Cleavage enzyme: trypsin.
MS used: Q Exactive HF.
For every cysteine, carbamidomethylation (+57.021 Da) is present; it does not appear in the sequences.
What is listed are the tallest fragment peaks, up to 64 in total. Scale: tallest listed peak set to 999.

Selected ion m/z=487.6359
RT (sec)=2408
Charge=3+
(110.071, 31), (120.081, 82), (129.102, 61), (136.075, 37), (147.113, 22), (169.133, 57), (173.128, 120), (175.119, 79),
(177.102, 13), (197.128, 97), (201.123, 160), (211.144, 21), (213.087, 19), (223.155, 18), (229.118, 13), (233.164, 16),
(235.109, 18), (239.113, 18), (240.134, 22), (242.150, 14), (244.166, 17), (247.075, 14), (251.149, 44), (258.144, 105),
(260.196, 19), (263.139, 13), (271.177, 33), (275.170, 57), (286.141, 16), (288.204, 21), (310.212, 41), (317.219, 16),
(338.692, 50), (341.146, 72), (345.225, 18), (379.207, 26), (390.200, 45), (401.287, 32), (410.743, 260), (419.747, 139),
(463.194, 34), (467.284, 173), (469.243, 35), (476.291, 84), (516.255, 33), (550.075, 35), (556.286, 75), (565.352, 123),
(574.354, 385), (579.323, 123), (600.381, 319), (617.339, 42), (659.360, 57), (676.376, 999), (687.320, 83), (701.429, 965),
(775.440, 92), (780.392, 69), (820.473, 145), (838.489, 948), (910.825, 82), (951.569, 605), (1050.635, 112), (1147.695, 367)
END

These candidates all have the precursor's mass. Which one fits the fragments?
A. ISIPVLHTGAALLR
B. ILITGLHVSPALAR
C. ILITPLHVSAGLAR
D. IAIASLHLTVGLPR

Option: A; peptide: ISIPVLHTGAALLR.

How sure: 99%
Peak labels: 110.071 immonium H; 169.133 int(PV-CO); 173.128 a2; 175.119 y1; 197.128 int(PV); 201.123 b2; 211.144 int(IP); 223.155 int(LH-CO); 239.113 int(HT); 251.149 int(LH); 271.177 y2-NH3; 288.204 y2; 310.212 int(IPV); 401.287 y3; 410.743 y8-H2O++; 419.747 y8++; 467.284 y9-H2O++; 476.291 y9++; 574.354 y11++; 600.381 y6; 701.429 y7; 820.473 y8-H2O; 838.489 y8; 951.569 y9; 1050.635 y10; 1147.695 y11
Probable second peptide in the scan: SLVPSIFGR, charge 2, m/z 488.28; its peaks: 379.207 y3; 579.323 y5; 676.376 y6; 775.440 y7